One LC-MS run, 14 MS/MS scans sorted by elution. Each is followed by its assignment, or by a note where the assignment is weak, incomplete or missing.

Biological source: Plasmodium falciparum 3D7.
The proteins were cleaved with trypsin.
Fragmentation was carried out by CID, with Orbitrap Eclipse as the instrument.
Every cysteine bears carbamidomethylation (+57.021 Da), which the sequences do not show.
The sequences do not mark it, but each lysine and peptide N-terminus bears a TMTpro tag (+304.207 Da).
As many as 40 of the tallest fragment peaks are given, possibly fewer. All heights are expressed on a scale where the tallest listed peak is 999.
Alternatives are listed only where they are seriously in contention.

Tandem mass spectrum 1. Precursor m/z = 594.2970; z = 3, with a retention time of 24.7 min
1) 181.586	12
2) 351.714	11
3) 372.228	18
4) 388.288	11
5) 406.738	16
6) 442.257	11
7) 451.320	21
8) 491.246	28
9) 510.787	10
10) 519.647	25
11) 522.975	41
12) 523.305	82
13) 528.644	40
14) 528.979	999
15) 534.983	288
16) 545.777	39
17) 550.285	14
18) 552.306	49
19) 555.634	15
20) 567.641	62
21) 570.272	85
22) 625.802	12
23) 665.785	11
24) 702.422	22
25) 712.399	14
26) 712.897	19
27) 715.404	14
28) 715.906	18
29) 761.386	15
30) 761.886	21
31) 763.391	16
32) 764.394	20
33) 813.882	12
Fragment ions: 351.714 y(3) 2+; 372.228 b(4)-H3PO4 2+; 451.320 y(1); 491.246 b(6)-H3PO4 2+; 665.785 b(8) 2+; 702.422 y(3)
Likeliest peptide: NRVS[Phospho]S[Phospho]AHNK 0.90

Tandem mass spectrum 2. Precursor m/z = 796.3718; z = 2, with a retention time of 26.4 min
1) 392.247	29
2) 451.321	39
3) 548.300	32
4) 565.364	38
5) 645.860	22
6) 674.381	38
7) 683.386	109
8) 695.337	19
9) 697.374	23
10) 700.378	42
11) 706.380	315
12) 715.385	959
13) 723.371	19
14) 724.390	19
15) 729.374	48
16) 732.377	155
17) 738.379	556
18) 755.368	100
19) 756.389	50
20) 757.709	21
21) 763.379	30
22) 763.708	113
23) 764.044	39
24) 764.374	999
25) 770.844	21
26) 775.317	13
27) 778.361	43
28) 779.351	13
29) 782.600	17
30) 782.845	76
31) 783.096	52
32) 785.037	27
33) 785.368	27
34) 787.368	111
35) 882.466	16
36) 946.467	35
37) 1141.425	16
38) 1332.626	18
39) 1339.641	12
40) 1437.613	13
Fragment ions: 392.247 b(1); 451.321 y(1); 548.300 b(3)-H3PO4; 565.364 y(2); 695.337 b(4)-H3PO4; 764.374 p-CH4SO 2+; 787.368 p-H2O 2+; 882.466 y(5)-CH4SO; 946.467 y(5); 1141.425 b(7)
Likeliest peptide: SS[Phospho]SM[Oxidation]SM[Oxidation]NK 0.50; SSS[Phospho]M[Oxidation]SM[Oxidation]NK 0.35

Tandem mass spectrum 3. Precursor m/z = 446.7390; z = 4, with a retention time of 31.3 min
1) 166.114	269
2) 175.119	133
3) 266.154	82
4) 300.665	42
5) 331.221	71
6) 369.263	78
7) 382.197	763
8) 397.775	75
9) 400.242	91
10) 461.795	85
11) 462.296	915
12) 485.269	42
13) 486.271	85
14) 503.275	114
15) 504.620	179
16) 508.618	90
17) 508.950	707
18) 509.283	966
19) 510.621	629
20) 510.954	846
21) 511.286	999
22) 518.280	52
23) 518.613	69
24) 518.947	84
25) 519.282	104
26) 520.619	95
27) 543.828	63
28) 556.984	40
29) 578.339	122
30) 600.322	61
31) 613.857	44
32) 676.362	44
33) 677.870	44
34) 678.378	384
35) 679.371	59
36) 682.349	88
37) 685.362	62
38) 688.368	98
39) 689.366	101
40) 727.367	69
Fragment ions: 166.114 y(2) 2+; 175.119 y(1); 266.154 y(4) 2+; 300.665 y(5)-H3PO4 2+; 331.221 y(2); 369.263 b(1) 2+; 382.197 y(6)-H3PO4 2+; 397.775 b(2) 2+; 462.296 b(3) 2+; 543.828 b(4) 2+; 578.339 b(5)-H3PO4 2+; 600.322 y(5)-H3PO4; 613.857 b(6)-H3PO4 2+; 678.378 b(7)-H3PO4 2+; 727.367 b(7) 2+
Likeliest peptide: KGEYS[Phospho]AERR 0.99

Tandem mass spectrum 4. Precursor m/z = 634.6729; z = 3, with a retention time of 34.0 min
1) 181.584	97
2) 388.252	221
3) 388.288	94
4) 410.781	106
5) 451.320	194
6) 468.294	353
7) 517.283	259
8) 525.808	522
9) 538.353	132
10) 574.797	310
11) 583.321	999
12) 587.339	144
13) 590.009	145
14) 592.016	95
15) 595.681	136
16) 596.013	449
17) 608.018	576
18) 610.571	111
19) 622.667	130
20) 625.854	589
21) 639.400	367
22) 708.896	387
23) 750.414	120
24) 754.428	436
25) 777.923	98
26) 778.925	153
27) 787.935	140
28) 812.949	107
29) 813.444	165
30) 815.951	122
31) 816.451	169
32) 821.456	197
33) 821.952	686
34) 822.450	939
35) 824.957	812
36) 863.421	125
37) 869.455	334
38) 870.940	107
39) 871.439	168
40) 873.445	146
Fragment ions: 410.781 b(2)-H3PO4 2+; 451.320 y(1); 468.294 b(3)-H3PO4 2+; 517.283 b(3) 2+; 525.808 b(4)-H3PO4 2+; 538.353 y(2); 574.797 b(4) 2+; 583.321 b(5)-H3PO4 2+; 639.400 y(3); 708.896 y(7) 2+; 754.428 y(4); 869.455 y(5)
Likeliest peptide: T[Phospho]KDDDTSK 0.99

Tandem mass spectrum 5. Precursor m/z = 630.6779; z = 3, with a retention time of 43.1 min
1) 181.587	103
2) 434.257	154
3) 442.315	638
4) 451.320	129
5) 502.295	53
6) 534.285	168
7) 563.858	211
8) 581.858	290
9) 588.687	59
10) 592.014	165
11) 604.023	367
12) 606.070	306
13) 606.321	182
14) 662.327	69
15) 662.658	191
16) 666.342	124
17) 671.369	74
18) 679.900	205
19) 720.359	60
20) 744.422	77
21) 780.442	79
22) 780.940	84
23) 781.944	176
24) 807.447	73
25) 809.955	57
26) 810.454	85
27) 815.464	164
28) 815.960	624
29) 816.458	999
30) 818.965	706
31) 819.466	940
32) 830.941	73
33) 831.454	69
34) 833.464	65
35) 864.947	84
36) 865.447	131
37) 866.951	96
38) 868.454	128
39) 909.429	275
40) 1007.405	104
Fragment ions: 434.257 b(1); 442.315 y(2) 2+; 451.320 y(1); 563.858 y(4) 2+; 666.342 b(3)-H3PO4; 671.369 b(6)-H3PO4 2+; 679.900 y(6)-H3PO4 2+; 720.359 b(6) 2+; 909.429 b(5)-H3PO4; 1007.405 b(5)
Likeliest peptide: EYS[Phospho]QDKK 0.98

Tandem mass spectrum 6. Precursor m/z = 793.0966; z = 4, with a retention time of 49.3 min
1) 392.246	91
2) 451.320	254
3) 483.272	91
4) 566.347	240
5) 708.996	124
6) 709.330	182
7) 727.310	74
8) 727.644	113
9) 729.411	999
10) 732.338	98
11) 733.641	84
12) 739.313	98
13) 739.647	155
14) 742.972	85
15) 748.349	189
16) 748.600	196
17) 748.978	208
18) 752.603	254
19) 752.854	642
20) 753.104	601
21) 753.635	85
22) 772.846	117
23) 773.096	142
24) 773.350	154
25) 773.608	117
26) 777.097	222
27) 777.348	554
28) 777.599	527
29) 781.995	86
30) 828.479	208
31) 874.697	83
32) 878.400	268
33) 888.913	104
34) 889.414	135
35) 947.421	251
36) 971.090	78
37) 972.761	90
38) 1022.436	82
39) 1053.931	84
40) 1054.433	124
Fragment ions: 392.246 b(1); 451.320 y(1); 483.272 y(5) 2+; 566.347 y(2); 708.996 y(15) 3+; 709.330 y(15) 3+ isotope; 729.411 y(3); 777.097 p-CH4SO 4+; 777.348 p-CH4SO 4+ isotope; 777.599 p-CH4SO 4+ 2nd isotope; 828.479 y(4); 878.400 b(5); 888.913 y(12) 2+; 889.414 y(12) 2+ isotope; 947.421 b(6)-H3PO4; 1053.931 b(16)-H3PO4 2+; 1054.433 b(16)-H3PO4 2+ isotope
Likeliest peptide: SPCNDS[Phospho]PNHSFNNM[Oxidation]SDHVYDK 0.90

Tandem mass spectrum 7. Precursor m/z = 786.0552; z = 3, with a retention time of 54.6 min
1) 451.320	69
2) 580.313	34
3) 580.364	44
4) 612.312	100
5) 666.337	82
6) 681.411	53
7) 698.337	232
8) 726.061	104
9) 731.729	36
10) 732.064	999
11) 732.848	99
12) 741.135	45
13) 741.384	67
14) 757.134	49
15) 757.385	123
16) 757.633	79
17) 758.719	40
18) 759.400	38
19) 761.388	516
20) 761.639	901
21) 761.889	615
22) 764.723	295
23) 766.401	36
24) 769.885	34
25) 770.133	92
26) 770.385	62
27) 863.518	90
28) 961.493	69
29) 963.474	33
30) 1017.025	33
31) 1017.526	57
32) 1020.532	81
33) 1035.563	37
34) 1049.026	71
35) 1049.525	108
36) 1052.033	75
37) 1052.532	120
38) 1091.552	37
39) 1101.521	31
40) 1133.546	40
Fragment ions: 451.320 y(1); 580.364 y(2); 612.312 b(7) 2+; 681.411 y(3); 698.337 b(9) 2+; 732.848 b(10)-H3PO4 2+; 764.723 p-CH4SO 3+; 863.518 y(5)-H3PO4; 961.493 y(5); 1035.563 y(7)-H3PO4; 1133.546 y(7)
Likeliest peptide: SLHM[Oxidation]YRDGDS[Phospho]ITEK 0.90

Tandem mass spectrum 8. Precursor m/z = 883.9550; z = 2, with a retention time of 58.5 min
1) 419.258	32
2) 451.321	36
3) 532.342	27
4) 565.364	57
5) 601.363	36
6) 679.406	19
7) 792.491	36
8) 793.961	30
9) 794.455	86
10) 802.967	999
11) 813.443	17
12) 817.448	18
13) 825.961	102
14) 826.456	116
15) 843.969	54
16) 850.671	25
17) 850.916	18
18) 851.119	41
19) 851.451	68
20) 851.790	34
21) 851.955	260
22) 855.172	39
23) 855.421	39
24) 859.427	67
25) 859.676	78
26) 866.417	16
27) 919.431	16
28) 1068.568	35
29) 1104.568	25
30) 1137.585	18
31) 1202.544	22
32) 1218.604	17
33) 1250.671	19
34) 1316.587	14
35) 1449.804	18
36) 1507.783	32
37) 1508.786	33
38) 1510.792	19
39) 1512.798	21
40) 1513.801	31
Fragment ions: 419.258 b(1); 451.321 y(1); 532.342 b(2); 565.364 y(2); 601.363 b(3)-H3PO4; 792.491 y(4); 851.955 p-CH4SO 2+; 1068.568 y(6); 1104.568 b(7)-H3PO4; 1137.585 y(7)-H3PO4; 1202.544 b(7); 1218.604 b(8)-H3PO4; 1250.671 y(8)-H3PO4; 1316.587 b(8)
Likeliest peptide: NIS[Phospho]M[Oxidation]ENINK 0.90

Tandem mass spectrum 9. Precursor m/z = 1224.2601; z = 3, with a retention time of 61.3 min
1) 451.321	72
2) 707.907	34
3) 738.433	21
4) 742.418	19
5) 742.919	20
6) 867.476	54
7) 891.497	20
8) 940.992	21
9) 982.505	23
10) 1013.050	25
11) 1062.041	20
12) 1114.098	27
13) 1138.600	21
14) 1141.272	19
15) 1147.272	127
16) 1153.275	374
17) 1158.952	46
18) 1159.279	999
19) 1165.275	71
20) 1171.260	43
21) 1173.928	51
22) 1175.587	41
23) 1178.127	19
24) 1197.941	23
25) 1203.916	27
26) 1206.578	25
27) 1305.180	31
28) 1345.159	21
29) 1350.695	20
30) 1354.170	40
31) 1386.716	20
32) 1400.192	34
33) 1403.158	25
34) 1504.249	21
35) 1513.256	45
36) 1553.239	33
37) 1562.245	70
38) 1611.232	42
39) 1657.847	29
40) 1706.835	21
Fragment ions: 451.321 y(1); 707.907 y(7) 2+; 738.433 y(4); 742.418 y(8)-H3PO4 2+; 742.919 y(8)-H3PO4 2+ isotope; 867.476 y(5); 891.497 y(11)-H3PO4 2+; 982.505 y(6); 1350.695 b(13)-H3PO4; 1611.232 y(26)-NH3 2+
Likeliest peptide: GAS[Phospho]TTAGSTTGATTGANAVQS[Phospho]KDETADK 0.25; GASTT[Phospho]AGSTTGATTGANAVQS[Phospho]KDETADK 0.15; GAST[Phospho]TAGSTTGATTGANAVQS[Phospho]KDETADK 0.15; GASTTAGS[Phospho]TTGATTGANAVQS[Phospho]KDETADK 0.10

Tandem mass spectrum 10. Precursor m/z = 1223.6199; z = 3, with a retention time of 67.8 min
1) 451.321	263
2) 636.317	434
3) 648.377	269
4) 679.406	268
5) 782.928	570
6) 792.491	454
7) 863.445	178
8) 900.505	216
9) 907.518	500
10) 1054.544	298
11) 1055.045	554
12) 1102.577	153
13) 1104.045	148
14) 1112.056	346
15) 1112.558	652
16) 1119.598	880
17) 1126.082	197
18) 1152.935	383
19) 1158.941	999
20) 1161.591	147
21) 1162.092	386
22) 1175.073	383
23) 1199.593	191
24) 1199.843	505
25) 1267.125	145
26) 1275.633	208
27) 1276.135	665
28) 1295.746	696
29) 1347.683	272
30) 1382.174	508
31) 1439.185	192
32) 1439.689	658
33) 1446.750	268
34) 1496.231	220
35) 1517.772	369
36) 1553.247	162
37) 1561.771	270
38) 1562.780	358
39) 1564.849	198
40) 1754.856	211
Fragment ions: 451.321 y(1); 636.317 b(3); 648.377 b(6) 2+; 679.406 y(3); 782.928 b(9) 2+; 792.491 y(4); 863.445 b(5); 907.518 y(5); 1054.544 b(14) 2+; 1055.045 b(14) 2+ isotope; 1102.577 y(7)-NH3; 1112.056 b(15) 2+; 1112.558 b(15) 2+ isotope; 1119.598 y(7); 1161.591 b(16) 2+; 1162.092 b(16) 2+ isotope; 1267.125 b(18)-NH3 2+; 1275.633 b(18) 2+; 1295.746 b(6); 1347.683 y(9); 1439.185 b(21) 2+; 1446.750 y(10); 1561.771 y(11); 1562.780 y(11) isotope; 1564.849 b(9)
Likeliest peptide: SEDINKPGDINNSDDVNNPDDINNK 0.99

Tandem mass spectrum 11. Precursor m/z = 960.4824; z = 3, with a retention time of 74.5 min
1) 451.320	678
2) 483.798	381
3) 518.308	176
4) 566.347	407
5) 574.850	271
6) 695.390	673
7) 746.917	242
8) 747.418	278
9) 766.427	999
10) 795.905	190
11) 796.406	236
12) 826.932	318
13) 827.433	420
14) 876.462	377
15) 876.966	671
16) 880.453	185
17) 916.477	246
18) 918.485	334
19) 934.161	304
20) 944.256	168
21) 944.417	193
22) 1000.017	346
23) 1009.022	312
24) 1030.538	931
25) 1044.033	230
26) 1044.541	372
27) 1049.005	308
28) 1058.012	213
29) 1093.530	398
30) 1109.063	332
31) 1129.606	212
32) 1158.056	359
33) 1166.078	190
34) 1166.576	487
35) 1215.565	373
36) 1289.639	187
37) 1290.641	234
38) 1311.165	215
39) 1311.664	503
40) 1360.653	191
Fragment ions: 451.320 y(1); 483.798 b(3) 2+; 518.308 b(4)-H3PO4 2+; 566.347 y(2); 574.850 b(5)-H3PO4 2+; 695.390 y(3); 746.917 b(8)-H3PO4 2+; 747.418 b(8)-H3PO4 2+ isotope; 766.427 y(4); 795.905 b(8) 2+; 796.406 b(8) 2+ isotope; 826.932 b(9)-H3PO4 2+; 827.433 b(9)-H3PO4 2+ isotope; 876.462 b(10)-H3PO4 2+; 876.966 b(10)-H3PO4 2+ isotope; 1030.538 y(6); 1044.033 b(13)-H3PO4 2+; 1044.541 b(13)-H3PO4 2+ isotope; 1049.005 b(12)-NH3 2+; 1129.606 y(7); 1166.078 b(15)-H3PO4 2+; 1166.576 b(15)-H3PO4 2+ isotope; 1289.639 y(8); 1290.641 y(8) isotope
Likeliest peptide: NKDS[Phospho]ITNECVTYAEDK 0.98

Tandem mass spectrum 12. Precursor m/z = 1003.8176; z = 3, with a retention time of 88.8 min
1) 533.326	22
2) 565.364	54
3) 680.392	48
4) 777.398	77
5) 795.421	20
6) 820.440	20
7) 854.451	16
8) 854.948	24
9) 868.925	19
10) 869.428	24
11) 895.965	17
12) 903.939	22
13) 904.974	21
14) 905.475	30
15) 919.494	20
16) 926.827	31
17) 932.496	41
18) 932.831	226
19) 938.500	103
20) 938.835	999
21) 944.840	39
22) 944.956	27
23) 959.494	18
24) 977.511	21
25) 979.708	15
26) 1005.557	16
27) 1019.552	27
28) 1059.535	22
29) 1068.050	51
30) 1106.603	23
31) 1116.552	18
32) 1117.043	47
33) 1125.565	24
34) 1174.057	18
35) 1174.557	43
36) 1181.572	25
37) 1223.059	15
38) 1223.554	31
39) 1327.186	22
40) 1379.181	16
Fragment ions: 533.326 b(2); 565.364 y(2); 680.392 y(3); 777.398 b(4); 795.421 y(4); 868.925 b(9) 2+; 869.428 b(9) 2+ isotope; 959.494 b(6)-H2O; 977.511 b(6); 1005.557 y(6); 1068.050 y(13)-H3PO4 2+; 1106.603 y(7); 1116.552 b(14)-H3PO4 2+; 1125.565 y(14)-H3PO4 2+; 1174.057 b(15)-H3PO4 2+; 1174.557 y(14) 2+; 1223.059 b(15) 2+; 1223.554 b(15) 2+ isotope
Likeliest peptide: IDEDSLS[Phospho]CKS[Phospho]TPIDDNK 0.70; IDEDSLS[Phospho]CKST[Phospho]PIDDNK 0.15; IDEDS[Phospho]LSCKS[Phospho]TPIDDNK 0.05

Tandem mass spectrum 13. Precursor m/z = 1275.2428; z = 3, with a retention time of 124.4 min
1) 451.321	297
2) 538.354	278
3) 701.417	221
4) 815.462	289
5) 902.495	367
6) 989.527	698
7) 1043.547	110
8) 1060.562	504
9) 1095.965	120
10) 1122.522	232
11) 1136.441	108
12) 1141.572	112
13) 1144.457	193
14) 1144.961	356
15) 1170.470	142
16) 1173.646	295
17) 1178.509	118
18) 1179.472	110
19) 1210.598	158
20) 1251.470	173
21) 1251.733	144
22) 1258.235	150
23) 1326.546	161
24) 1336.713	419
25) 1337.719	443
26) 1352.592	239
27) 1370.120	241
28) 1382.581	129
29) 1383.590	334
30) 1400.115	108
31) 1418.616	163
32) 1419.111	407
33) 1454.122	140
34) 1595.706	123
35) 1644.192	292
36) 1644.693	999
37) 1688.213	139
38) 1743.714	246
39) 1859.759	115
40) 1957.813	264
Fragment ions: 451.321 y(1); 538.354 y(2); 701.417 y(3); 815.462 y(4); 902.495 y(5); 989.527 y(6); 1043.547 y(7)-NH3; 1060.562 y(7); 1122.522 b(6); 1173.646 y(8); 1336.713 y(9); 1337.719 y(9) isotope; 1352.592 b(8)
Likeliest peptide: M[Oxidation]LSY[Phospho]NLDDM[Oxidation]NEDVDDTSIYLASSNYSK 0.50; M[Oxidation]LS[Phospho]YNLDDM[Oxidation]NEDVDDTSIYLASSNYSK 0.40

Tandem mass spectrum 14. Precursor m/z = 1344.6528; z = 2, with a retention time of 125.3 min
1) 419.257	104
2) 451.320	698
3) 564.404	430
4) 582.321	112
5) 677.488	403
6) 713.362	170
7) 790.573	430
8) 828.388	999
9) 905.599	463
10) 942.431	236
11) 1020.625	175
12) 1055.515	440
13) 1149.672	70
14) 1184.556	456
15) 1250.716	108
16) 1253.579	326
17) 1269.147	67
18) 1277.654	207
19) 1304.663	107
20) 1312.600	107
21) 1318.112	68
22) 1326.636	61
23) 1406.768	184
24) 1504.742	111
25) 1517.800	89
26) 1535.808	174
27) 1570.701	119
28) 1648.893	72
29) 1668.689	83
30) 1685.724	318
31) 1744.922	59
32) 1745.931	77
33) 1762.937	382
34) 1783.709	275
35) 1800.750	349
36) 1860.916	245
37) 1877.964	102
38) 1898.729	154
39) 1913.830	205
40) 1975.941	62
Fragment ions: 419.257 b(1); 451.320 y(1); 564.404 y(2); 582.321 b(2); 677.488 y(3); 713.362 b(3); 790.573 y(4); 828.388 b(4); 905.599 y(5); 942.431 b(5); 1020.625 y(6); 1055.515 b(6); 1149.672 y(7); 1184.556 b(7); 1250.716 y(8); 1253.579 b(8)-H3PO4; 1406.768 y(10)-H3PO4; 1504.742 y(10); 1535.808 y(11)-H3PO4; 1570.701 b(11)-H3PO4; 1648.893 y(12)-H3PO4; 1668.689 b(11); 1685.724 b(12)-H3PO4; 1762.937 y(13)-H3PO4; 1783.709 b(12); 1800.750 b(13)-H3PO4; 1860.916 y(13); 1877.964 y(14)-H3PO4; 1898.729 b(13); 1913.830 b(14)-H3PO4; 1975.941 y(14)
Likeliest peptide: NYMDNLES[Phospho]STEDDIIIK 0.50; NYMDNLESS[Phospho]TEDDIIIK 0.45